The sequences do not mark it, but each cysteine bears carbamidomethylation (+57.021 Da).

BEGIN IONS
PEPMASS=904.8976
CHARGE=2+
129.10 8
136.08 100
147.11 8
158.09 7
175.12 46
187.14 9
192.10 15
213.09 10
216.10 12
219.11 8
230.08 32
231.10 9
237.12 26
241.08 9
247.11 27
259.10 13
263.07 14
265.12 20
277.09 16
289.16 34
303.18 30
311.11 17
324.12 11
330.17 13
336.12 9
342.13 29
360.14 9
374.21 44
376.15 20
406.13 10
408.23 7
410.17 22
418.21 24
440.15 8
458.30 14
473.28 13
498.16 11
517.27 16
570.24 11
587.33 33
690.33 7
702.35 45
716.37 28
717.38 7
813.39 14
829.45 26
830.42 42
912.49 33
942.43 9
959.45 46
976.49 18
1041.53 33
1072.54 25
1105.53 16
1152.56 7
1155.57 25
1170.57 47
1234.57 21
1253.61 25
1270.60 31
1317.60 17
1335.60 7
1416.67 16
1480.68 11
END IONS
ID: YTYM[Oxidation]EEM[Oxidation]LENVAGAR 99%
Mods: oxidation on M4 and oxidation on M7
Molecular formula: C76H117N19O28S2
Monoisotopic mass: 1807.7757 Da
Precursor error: +2.7 ppm
Intensity explained: 51%
Backbone bonds with an ion: 11 of 14
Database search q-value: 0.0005
Residues the ladder does not order: Y1-T2, Y3-M4, G13-A14
Peak identities: [(136.08, "imm Y"), (158.09, "y1-NH3"), (175.12, "y1"), (237.12, "a2"), (247.11, "b2-H2O"), (265.12, "b2"), (303.18, "y3"), (374.21, "y4"), (406.13, "int. M[Oxidation]EE"), (410.17, "b3-H2O"), (440.15, "int. YM[Oxidation]E"), (473.28, "y5"), (587.33, "y6"), (716.37, "y7"), (829.45, "y8"), (912.49, "y9-CH4SO"), (959.45, "y9-NH3"), (976.49, "y9"), (1041.53, "y10-CH4SO"), (1105.53, "y10"), (1170.57, "y11-CH4SO"), (1234.57, "y11"), (1317.60, "y12-CH4SO"), (1480.68, "y13-CH4SO")]

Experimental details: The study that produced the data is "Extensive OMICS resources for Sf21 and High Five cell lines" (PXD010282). Species listed for the study: Spodoptera frugiperda and Trichoplusia ni. Sample conditions: strain: Sf21; material: cells; extract: tryptic peptides, high pH reversed-phase prefractionated; method: MaxQuant Andromeda peak list, HCD FTMS. Proteins were digested with trypsin. Where isotope peaks gave a fragment's charge, it was converted to its singly charged m/z.